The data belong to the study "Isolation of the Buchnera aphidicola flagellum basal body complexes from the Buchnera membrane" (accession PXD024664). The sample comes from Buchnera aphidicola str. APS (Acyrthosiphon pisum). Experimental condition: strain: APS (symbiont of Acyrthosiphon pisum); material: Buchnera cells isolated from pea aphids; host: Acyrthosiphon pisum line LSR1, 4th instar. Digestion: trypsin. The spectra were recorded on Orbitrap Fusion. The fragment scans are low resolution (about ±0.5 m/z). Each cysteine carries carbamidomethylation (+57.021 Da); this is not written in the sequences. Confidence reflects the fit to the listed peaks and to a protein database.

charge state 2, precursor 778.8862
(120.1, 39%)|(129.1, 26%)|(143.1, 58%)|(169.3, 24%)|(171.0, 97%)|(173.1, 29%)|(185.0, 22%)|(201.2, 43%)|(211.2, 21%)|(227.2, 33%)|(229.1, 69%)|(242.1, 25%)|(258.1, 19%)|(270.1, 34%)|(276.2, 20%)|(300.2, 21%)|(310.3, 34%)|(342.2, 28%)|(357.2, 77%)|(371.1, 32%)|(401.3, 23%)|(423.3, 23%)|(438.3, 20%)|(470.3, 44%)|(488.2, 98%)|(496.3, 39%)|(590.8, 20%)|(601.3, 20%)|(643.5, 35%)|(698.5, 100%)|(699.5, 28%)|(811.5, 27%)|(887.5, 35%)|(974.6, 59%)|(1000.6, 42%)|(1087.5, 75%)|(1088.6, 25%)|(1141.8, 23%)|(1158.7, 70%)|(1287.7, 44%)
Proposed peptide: VAVEASIEDFWYK
Certainty: secure
PTMs: none | Chemical formula: C74H105N15O22 | Matched intensity: 45% | Backbone bonds with an ion: 9 of 12 | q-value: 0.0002 | Source protein: Transketolase (tkt, P57195) | Position in protein: 609-621
Annotation: 310.3 = y2, 496.3 = y3, 643.5 = y4, 887.5 = y6, 1000.6 = y7, 1087.5 = y8, 1158.7 = y9, 1287.7 = y10, 171.0 = b2, 270.1 = b3, 470.3 = b5, 129.1 = y1-H2O, 143.1 = a2, 242.1 = a3, 120.1 = imm F, 1088.6 = y8 iso1